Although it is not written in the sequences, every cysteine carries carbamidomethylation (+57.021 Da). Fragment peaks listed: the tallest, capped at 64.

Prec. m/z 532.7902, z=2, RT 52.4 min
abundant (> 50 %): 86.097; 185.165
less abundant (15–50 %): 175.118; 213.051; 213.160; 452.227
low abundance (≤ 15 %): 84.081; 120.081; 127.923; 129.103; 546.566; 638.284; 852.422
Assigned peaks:
| m/z | ion |
|---|---|
| 86.097 | L/I immonium |
| 175.118 | y1 |
| 185.165 | a2 |
| 213.160 | b2 |
| 452.227 | y4 |
| 638.284 | y6 |
| 852.422 | y8 |
Ranked matches:
- LVITADGGYR (prob. 0.90)
Formula: C47H77N13O15; Calculated mass: 1063.5662 Da; Bond coverage: 4 of 9; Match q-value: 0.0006

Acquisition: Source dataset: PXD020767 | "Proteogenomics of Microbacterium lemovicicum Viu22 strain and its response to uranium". The sample material stems from Microbacterium sp. LEw-1055. The sample was digested using trypsin. Analysis was carried out on Q Exactive HF.